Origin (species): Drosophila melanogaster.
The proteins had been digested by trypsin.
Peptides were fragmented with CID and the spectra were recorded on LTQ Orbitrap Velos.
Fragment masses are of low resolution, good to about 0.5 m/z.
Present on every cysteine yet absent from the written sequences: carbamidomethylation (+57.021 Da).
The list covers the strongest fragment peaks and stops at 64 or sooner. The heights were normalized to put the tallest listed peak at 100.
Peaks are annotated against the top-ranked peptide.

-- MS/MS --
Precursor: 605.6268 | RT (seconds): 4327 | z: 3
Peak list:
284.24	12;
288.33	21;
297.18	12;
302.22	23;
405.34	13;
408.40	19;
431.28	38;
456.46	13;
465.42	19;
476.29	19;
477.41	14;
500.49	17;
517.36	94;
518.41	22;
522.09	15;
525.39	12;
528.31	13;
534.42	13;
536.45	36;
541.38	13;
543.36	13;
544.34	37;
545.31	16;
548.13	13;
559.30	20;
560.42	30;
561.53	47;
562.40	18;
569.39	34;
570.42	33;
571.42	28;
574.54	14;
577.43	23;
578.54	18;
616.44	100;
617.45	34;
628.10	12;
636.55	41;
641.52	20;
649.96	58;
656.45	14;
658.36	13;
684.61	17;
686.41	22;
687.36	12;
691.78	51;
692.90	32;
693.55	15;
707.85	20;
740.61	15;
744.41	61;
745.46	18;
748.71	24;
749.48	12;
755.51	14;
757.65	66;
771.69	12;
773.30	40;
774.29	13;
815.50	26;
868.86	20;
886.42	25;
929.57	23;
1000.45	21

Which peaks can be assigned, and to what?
[(288.33, "y2"), (302.22, "b2"), (408.40, "y7++"), (431.28, "b3"), (465.42, "y8++"), (517.36, "y4"), (518.41, "y4 isotope"), (522.09, "y9++"), (536.45, "b9++"), (544.34, "b4"), (545.31, "b4 isotope"), (616.44, "y5"), (617.45, "y5 isotope"), (636.55, "y11++"), (649.96, "b11++"), (658.36, "b5"), (744.41, "y6"), (745.46, "y6 isotope"), (757.65, "y13++"), (773.30, "b6"), (774.29, "b6 isotope"), (815.50, "y7"), (886.42, "b7"), (929.57, "y8"), (1000.45, "b8")]

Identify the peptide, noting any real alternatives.
DWEINDLNAQVNDLR
Confidence in the match: 0.99

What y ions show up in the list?
y2, y4, y5, y6, y7, y8, y9, y11 and y13.